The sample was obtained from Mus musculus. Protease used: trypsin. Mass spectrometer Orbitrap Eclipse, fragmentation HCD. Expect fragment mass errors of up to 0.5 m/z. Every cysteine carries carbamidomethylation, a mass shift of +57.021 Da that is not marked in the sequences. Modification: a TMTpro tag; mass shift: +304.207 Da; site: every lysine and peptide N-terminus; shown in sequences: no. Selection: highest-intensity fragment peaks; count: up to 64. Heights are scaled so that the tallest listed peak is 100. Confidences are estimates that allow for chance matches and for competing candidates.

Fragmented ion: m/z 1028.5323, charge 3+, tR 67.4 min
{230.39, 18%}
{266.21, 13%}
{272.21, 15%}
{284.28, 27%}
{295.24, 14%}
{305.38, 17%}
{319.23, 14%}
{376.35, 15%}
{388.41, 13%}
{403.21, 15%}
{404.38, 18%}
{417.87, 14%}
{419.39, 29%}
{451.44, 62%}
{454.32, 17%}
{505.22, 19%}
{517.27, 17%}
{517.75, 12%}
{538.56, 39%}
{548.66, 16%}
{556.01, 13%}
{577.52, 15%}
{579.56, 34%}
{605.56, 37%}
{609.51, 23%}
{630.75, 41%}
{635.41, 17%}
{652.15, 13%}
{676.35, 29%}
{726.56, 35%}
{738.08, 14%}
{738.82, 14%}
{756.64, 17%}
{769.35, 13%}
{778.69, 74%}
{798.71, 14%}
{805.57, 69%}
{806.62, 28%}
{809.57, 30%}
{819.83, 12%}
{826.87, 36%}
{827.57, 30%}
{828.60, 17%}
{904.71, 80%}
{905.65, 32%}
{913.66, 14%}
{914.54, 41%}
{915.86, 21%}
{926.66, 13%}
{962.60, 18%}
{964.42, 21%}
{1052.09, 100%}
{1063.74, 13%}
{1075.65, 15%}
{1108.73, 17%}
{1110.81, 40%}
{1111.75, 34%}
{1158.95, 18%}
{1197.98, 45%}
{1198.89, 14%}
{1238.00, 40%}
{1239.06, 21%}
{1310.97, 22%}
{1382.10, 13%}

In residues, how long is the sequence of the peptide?
Residues: 22.

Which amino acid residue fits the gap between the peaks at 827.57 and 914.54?
Peak-to-peak difference 86.97; matches serine (S), residue mass 87.03.

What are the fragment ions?
mz,ion
419.39,b1
451.44,y1
556.01,y7^2+
577.52,a2
579.56,y2
605.56,b2
676.35,b3
726.56,y3
778.69,b11^2+
805.57,b4
806.62,b4 isotope
809.57,y4-H2O
827.57,y4
828.60,y4 isotope
904.71,b5
905.65,b5 isotope
914.54,y5
1108.73,b7
1110.81,y7
1111.75,y7 isotope
1197.98,y8
1198.89,y8 isotope
1238.00,b8
1239.06,b8 isotope
1310.97,y9
1382.10,y10

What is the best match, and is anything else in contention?
NWAEVFGEGNM(ox)FAISPVSTFQK (99%)